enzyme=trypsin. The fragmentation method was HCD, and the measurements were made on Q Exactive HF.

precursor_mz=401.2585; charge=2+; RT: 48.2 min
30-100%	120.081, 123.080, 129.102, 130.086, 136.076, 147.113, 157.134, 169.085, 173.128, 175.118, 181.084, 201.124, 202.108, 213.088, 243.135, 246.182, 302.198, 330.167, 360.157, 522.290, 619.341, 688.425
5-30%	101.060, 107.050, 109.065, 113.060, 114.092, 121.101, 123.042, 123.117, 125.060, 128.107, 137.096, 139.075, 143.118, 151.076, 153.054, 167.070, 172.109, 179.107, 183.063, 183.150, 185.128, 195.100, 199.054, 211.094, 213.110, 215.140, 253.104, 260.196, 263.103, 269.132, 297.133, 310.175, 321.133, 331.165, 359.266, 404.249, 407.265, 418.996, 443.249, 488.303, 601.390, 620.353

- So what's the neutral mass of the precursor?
  The neutral mass is 800.502 Da, from (m/z − 1.00728) × 2.

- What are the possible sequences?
  1. LSIEIVK	0.99

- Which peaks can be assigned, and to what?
  129.102 is y1-H2O | 130.086 is y1-NH3 | 147.113 is y1 | 173.128 is a2 | 201.124 is b2 | 246.182 is y2 | 330.167 is SIE internal | 359.266 is y3 | 443.249 is b4 | 488.303 is y4 | 601.390 is y5 | 688.425 is y6